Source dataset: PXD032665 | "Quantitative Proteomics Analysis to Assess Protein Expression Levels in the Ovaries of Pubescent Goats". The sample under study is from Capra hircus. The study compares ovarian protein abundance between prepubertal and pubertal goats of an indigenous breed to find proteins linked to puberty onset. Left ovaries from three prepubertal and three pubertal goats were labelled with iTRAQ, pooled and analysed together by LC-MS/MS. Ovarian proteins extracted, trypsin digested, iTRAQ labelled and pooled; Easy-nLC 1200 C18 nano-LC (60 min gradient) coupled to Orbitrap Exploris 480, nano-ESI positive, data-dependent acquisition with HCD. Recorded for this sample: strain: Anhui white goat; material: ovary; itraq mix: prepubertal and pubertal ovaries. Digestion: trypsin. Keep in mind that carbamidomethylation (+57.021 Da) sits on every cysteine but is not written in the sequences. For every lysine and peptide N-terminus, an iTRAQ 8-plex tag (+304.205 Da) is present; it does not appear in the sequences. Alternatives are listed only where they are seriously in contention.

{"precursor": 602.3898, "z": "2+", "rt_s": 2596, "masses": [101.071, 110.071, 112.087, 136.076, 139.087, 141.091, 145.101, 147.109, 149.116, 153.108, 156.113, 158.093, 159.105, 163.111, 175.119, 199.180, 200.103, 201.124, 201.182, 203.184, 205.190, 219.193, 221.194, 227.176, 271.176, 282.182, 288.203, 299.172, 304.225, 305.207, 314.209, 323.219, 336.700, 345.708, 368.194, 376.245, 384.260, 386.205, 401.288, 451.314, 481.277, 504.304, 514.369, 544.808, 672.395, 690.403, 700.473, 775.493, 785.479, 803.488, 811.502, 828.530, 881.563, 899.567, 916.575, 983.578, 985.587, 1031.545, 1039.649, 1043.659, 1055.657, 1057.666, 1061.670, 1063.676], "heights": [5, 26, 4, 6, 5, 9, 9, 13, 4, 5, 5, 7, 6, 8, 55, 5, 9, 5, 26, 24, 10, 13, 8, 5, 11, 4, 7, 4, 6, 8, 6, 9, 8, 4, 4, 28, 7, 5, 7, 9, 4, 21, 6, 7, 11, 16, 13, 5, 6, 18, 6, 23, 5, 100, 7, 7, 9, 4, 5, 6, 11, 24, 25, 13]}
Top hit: AQVSLLIR 99%
Formula: C47[13C]7H98N15[15N]O14 | Calculated mass: 1202.7654 Da | Intensity explained: 51% | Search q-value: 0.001
Matched peaks: 101.07 [immonium Q], 112.09 [immonium R-NH3], 158.09 [y1-NH3], 175.12 [y1], 199.18 [internal LL-CO], 201.12 [internal SL], 227.18 [internal LL], 271.18 [y2-NH3], 288.20 [y2], 314.21 [internal SLL], 376.25 [b1], 384.26 [y3-NH3], 401.29 [y3], 504.30 [b2], 514.37 [y4], 672.40 [b4-H2O], 690.40 [b4], 700.47 [y6], 775.49 [a5], 785.48 [b5-H2O], 803.49 [b5], 811.50 [y7-NH3], 828.53 [y7], 899.57 [b6-NH3], 916.58 [b6]